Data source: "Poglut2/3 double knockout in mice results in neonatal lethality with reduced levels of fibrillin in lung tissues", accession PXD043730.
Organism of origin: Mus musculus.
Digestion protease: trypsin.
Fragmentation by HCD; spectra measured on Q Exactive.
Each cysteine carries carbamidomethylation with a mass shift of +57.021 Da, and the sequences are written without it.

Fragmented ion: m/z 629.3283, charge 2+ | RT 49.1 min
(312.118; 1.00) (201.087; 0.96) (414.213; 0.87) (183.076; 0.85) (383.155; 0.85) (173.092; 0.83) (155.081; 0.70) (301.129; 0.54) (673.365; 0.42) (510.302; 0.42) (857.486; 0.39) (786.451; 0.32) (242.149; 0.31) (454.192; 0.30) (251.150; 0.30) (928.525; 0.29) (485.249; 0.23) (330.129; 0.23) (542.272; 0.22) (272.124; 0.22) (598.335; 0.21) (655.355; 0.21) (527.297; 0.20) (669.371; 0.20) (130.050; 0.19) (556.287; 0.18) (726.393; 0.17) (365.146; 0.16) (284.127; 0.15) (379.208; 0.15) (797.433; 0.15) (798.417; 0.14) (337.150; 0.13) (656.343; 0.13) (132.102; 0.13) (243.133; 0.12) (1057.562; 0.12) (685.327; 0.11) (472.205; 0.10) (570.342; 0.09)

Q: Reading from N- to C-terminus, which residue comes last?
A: Leucine or isoleucine, symbol L/I.

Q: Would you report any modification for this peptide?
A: None.

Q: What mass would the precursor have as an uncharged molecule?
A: 1256.642 Da, from (m/z − 1.00728) × 2.

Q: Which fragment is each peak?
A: 132.102 is y1 +L, 510.302 is y4 +HLQ, 673.365 is y5 +Y, 786.451 is y6 +I, 857.486 is y7 +A, 928.525 is y8 +A, 1057.562 is y9 +E, 201.087 is b2 +EA, 330.129 is b3 +E, 472.205 is b5 +AA, 242.149 is y2-H2O, 243.133 is y2-NH3, 656.343 is y5-NH3, 556.287 is y10-NH3^2, 183.076 is b2-H2O, 312.118 is b3-H2O, 383.155 is b4-H2O, 454.192 is b5-H2O, 173.092 is a2, 251.150 is internal HL, 272.124 is internal AEA, 301.129 is internal YH, 379.208 is internal HLQ, 414.213 is internal IYH, 485.249 is internal AIYH, 527.297 is internal IYHL, 542.272 is internal YHLQ

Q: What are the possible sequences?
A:
1) EAEAAIYHLQL	secure, 99%

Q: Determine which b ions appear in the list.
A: b2, b3 and b5.

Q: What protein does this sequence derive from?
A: Pyruvate kinase PKM (Pkm, P52480), residues 384 to 394.

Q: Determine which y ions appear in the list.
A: y1, y4, y5, y6, y7, y8 and y9.